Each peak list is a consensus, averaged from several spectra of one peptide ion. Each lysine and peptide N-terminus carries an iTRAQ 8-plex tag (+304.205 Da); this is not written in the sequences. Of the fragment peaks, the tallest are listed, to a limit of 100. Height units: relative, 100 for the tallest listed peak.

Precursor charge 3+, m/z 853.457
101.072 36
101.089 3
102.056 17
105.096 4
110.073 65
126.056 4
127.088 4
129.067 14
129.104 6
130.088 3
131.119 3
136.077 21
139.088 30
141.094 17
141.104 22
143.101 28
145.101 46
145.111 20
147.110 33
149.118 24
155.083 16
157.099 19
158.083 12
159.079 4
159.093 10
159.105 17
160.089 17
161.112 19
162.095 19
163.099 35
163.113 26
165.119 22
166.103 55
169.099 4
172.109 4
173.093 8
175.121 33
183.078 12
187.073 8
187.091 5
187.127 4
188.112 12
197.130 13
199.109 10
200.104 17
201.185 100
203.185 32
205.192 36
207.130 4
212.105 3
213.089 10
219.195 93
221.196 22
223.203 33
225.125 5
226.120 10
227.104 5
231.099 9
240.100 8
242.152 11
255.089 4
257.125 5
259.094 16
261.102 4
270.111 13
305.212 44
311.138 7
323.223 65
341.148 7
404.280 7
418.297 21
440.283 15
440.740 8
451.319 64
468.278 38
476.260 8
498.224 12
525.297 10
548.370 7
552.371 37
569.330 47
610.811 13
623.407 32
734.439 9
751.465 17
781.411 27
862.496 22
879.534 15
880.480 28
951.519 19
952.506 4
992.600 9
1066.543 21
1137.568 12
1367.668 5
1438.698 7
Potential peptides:
1. YTPN[Deamidated]VADATEAQIQQATK 99%
Intensity explained: 30% | Source protein: Cytochrome bd-I ubiquinol oxidase subunit 1 (cydA, P0ABJ9) | Protein positions: 360-377 | Protein's organism: Escherichia coli
Labelled peaks:
m/z 101.07: imm. Q
m/z 102.06: imm. E
m/z 136.08: imm. Y
m/z 305.21: whole tag
m/z 440.28: a1
m/z 451.32: y1
m/z 468.28: b1
m/z 498.22: int. PN[Deamidated]VAD
m/z 552.37: y2
m/z 569.33: b2
m/z 623.41: y3
m/z 734.44: y4-NH3
m/z 751.47: y4
m/z 781.41: b4
m/z 862.50: y5-NH3
m/z 879.53: y5
m/z 880.48: b5
m/z 951.52: b6
m/z 992.60: y6
m/z 1066.54: b7
m/z 1137.57: b8
m/z 1367.67: b10
m/z 1438.70: b11

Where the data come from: The analysed material came from Escherichia coli. Peptide fragmentation: HCD.